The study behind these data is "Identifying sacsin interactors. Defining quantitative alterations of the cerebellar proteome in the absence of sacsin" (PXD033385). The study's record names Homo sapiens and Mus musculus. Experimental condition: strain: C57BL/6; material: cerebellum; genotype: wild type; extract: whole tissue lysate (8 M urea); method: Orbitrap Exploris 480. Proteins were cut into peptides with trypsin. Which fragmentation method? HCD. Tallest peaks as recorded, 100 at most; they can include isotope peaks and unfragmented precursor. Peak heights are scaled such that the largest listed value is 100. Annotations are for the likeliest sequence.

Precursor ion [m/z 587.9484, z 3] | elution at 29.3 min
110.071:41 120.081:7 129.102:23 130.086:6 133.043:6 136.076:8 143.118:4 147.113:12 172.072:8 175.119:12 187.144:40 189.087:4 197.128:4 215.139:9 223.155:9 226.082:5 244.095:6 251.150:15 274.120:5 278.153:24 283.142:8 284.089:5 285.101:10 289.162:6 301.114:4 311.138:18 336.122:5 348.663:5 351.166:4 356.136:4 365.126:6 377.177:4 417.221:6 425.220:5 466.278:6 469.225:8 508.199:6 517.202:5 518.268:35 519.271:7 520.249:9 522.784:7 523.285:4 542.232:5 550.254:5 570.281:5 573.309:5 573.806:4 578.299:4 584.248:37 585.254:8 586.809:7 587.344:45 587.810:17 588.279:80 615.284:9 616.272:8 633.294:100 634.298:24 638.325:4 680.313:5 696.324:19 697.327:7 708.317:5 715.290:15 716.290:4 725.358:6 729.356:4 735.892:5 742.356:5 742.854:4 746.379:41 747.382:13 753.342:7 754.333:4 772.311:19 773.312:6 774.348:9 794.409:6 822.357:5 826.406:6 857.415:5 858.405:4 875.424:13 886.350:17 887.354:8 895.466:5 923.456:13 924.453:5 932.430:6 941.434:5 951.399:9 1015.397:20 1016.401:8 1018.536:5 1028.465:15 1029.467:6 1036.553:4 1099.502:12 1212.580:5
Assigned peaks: 147.113 y1; 466.278 y3; 638.325 y5; 725.358 y6; 826.406 y7; 941.434 y8; 1028.465 y9; 1099.502 y10; 1212.580 y11; 680.313 y12^2; 774.348 y14^2; 215.139 b2; 550.254 b5; 129.102 y1-H2O; 130.086 y1-NH3; 742.356 y14-CH4SO^2; 197.128 b2-H2O; 187.144 a2; 136.076 Y immonium; 742.854 y14-CH4SO^2 isotope; 1029.467 y9 isotope
Best match: TLSTM(ox)IASDTSGDYRK - 99%
Formula: C72H120N20O29S
Calculated monoisotopic mass: 1760.8251 Da
Error: -1.0 ppm
Backbone bonds with an ion: 11 of 15
Protein match: Annexin A7 (Anxa7, Q07076)
Protein positions: 440-455
Species: Mus musculus
Likely also present: HM(ox)ALDMGNEIDTQNR, 3+, precursor 587.59. Ions: 175.119 y1; 285.101 b2; 289.162 y2; 356.136 b3; 417.221 y3; 469.225 b4; 518.268 y4; 584.248 b5; 633.294 y5; 715.290 b6; 746.379 y6; 772.311 b7; 875.424 y7; 886.350 b8; 1015.397 b9